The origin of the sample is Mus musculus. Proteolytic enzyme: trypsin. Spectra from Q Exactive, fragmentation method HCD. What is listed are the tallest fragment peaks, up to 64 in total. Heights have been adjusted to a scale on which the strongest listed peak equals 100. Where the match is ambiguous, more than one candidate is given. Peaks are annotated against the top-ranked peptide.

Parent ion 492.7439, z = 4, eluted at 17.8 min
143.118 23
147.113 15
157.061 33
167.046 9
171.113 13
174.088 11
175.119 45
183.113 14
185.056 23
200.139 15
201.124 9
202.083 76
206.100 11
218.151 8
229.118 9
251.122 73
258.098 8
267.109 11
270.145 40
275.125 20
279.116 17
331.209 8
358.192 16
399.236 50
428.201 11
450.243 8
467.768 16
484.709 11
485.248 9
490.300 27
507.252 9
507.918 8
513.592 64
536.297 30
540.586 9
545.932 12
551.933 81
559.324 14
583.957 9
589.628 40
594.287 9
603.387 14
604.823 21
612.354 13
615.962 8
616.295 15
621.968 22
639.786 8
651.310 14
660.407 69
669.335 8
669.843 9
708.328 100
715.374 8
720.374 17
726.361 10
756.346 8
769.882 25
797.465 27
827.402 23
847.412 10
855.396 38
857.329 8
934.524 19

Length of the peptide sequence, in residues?
Peptide length = 17 residues.

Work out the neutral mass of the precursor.
1966.946 Da, where the mass equals 4 times (m/z − 1.00728).

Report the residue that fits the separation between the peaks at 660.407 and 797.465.
They sit 137.058 apart, and that matches histidine (H) (residue mass 137.059).

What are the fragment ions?
y1 +R at 175.12 | y4 +TTI at 490.30 | y5 +I at 603.39 | y6 +G at 660.41 | y7 +H at 797.47 | y7^2+ at 399.24 | y8 +H at 934.52 | y8^2+ at 467.77 | y9^2+ +H at 536.30 | y10^2+ +H at 604.82 | y12^2+ +NE at 726.36 | y13^2+ +S at 769.88 | y13^3+ at 513.59 | y14^2+ +D at 827.40 | y14^3+ at 551.93 | y15^3+ +I at 589.63 | b2 +SN at 202.08 | b2-NH3 at 185.06 | a2 at 174.09 | int. GI-CO at 143.12 | int. GI at 171.11 | int. ID-CO at 201.12 | int. ID at 229.12 | int. EH at 267.11 | int. HH at 275.13

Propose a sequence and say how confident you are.
#1 SNIDSNEHHHHGITTIR: 99%
Probably co-isolated: MFGGSGTSSR/2 at m/z 493.72, with b2 at 279.12 | y5 at 507.25 | y6 at 594.29 | y7 at 651.31 | y8 at 708.33 | y9 at 855.40